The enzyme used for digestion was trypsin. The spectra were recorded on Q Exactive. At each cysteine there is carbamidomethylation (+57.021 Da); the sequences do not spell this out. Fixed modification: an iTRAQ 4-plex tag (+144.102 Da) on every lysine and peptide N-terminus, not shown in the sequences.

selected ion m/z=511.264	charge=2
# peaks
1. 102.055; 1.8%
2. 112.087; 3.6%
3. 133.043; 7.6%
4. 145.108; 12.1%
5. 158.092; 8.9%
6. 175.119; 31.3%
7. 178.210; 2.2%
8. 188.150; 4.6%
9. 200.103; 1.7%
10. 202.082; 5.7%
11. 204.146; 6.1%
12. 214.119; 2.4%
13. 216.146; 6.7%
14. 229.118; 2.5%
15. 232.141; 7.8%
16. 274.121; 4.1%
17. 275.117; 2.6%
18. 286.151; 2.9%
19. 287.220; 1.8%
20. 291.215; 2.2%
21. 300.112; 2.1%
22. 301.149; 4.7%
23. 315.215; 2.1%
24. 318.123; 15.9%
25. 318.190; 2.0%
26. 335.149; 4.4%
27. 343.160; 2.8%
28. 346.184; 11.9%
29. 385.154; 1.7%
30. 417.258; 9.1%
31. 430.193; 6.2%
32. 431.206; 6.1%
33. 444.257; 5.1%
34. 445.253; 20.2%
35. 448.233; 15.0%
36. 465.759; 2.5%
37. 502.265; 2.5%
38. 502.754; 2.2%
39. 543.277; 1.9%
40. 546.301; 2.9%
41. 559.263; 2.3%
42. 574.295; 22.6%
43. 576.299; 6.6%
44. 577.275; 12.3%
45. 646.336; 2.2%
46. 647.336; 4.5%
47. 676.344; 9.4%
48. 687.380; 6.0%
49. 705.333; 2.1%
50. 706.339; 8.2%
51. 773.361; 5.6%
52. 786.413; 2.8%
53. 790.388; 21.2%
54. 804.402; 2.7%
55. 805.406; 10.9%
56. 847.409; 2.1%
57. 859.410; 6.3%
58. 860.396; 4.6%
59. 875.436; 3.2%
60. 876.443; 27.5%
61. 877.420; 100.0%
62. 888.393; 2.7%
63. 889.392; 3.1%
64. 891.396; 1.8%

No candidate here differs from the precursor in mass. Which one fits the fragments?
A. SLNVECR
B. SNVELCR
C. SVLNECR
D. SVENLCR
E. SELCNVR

Candidate B. The matched b and y ions number 6 for A, 12 for B, 6 for C, 8 for D and 4 for E.

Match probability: 0.99
Marked peaks: 102.055 = E immonium | 112.087 = R-17 immonium | 133.043 = C(cam) immonium | 145.108 = tag ion | 158.092 = y1-17 | 175.119 = y1 | 204.146 = a1 | 214.119 = NV internal | 229.118 = VE internal | 232.141 = b1 | 274.121 = LC internal | 318.123 = y2-17 | 318.190 = a2 | 335.149 = y2 | 343.160 = NVE internal | 346.184 = b2 | 417.258 = a3 | 431.206 = y3-17 | 445.253 = b3 | 448.233 = y3 | 502.754 = precursor-17^2 | 546.301 = a4 | 559.263 = y4-18 | 574.295 = b4 | 577.275 = y4 | 676.344 = y5 | 687.380 = b5 | 773.361 = y6-17 | 790.388 = y6 | 847.409 = b6